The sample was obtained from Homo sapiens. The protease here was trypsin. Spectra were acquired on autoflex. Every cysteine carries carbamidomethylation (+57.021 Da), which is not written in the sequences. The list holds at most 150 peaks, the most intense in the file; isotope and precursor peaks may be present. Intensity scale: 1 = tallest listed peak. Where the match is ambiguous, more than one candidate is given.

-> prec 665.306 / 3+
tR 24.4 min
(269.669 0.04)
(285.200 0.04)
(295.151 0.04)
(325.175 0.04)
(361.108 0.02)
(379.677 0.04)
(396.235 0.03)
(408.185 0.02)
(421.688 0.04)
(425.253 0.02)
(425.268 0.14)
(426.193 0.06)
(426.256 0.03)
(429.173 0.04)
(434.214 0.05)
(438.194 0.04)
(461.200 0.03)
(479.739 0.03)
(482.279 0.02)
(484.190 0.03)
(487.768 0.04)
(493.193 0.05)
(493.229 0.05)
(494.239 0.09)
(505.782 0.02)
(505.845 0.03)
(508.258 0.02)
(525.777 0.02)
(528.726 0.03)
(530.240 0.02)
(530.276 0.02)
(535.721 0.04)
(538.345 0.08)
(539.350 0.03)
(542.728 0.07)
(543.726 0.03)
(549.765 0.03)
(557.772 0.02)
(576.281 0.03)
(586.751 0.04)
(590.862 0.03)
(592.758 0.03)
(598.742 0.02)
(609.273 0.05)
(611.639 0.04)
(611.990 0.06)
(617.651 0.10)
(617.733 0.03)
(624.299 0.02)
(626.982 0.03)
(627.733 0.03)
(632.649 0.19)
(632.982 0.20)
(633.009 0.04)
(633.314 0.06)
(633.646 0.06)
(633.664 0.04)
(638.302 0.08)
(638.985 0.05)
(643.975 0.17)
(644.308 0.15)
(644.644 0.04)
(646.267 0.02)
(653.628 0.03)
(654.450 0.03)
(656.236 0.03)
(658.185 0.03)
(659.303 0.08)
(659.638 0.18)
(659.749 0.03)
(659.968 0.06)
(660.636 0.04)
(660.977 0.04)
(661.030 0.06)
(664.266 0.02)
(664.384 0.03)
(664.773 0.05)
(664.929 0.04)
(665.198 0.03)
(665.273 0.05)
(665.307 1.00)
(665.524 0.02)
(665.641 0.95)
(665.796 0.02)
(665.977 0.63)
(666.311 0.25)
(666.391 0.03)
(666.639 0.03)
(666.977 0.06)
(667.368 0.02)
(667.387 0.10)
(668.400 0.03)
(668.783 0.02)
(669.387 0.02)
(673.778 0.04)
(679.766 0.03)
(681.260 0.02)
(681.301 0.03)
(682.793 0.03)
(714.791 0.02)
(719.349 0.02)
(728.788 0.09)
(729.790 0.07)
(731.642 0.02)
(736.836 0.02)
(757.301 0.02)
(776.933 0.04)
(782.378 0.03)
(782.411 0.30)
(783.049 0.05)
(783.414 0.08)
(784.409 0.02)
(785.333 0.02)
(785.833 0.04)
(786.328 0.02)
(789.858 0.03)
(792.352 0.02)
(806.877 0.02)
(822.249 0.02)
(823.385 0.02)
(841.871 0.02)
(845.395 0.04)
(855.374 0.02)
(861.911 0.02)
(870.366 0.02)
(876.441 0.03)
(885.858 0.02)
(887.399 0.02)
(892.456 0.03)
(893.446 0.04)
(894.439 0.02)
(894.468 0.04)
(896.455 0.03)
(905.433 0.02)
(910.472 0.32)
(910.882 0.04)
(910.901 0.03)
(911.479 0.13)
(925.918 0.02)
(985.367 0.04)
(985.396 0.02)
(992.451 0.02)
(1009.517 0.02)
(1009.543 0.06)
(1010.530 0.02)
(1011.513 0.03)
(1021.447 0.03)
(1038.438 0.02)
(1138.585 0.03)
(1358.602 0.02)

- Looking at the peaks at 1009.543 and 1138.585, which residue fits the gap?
  The gap is 129.042, which matches glutamate (E), residue mass 129.043.

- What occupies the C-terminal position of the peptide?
  R (arginine).

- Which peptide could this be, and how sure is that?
  RKS[Phospho]QM[Oxidation]EEVQDELIHR
Est. probability: 0.99

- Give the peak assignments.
  665.31 [precursor^3] | 665.64 [precursor^3 iso1] | 665.98 [precursor^3 iso2] | 910.47 [y7] | 782.41 [y6] | 666.31 [precursor^3 iso3] | 632.98 [precursor-H3PO4^3 iso1] | 632.65 [precursor-H3PO4^3] | 659.64 [precursor-NH3^3] | 643.98 [precursor-CH4SO^3] | 644.31 [precursor-CH4SO^3 iso1] | 425.27 [y3] | 911.48 [y7 iso1] | 667.39 [y5] | 728.79 [b11^2] | 659.30 [precursor-H2O^3] | 783.41 [y6 iso1] | 538.35 [y4] | 542.73 [b8^2] | 633.31 [precursor-H3PO4^3 iso2] | 659.97 [precursor-NH3^3 iso1] | 633.65 [precursor-H3PO4^3 iso3] | 1009.54 [y8] | 493.19 [b7^2] | 379.68 [b6-H3PO4^2] | 295.15 [y2-NH3] | 285.20 [b2] | 644.64 [precursor-CH4SO^3 iso2] | 893.45 [y7-NH3] | 985.37 [b7] | 484.19 [b7-H2O^2] | 910.90 [y14-NH3^2] | 1138.59 [y9] | 539.35 [y4 iso1] | 892.46 [y7-H2O] | 855.37 [y13^2] | 841.87 [b13^2] | 557.77 [b9-H3PO4^2] | 785.33 [b12^2] | 1358.60 [b11-H3PO4] | 887.40 [b7-H3PO4] | 482.28 [b4-H3PO4]